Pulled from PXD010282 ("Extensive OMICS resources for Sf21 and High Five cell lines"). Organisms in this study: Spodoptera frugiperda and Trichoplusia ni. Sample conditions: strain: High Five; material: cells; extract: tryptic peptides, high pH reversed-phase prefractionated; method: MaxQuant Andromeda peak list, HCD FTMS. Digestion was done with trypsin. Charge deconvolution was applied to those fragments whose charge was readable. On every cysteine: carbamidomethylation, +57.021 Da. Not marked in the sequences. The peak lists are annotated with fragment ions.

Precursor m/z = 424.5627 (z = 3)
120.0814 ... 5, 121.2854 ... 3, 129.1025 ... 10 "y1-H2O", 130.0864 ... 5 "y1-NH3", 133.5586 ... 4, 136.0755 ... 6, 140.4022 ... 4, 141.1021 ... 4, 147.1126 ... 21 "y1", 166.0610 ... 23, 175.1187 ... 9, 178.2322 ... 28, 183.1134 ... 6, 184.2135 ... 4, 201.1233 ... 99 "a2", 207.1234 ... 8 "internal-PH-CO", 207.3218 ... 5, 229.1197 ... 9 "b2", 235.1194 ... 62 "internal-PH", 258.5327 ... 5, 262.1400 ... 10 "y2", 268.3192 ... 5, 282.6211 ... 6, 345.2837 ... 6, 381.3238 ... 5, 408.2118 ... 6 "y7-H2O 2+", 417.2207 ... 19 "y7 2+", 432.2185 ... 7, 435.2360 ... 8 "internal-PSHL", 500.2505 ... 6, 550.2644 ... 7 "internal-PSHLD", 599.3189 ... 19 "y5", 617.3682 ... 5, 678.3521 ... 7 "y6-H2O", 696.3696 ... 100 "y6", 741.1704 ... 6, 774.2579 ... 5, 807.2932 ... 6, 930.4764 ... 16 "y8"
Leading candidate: DLLPHPSHLDK
How sure: 99%
Modified residues: none
Error: -0.6 ppm
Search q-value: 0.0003
Residues the ladder does not order: D1-L2, S7-L9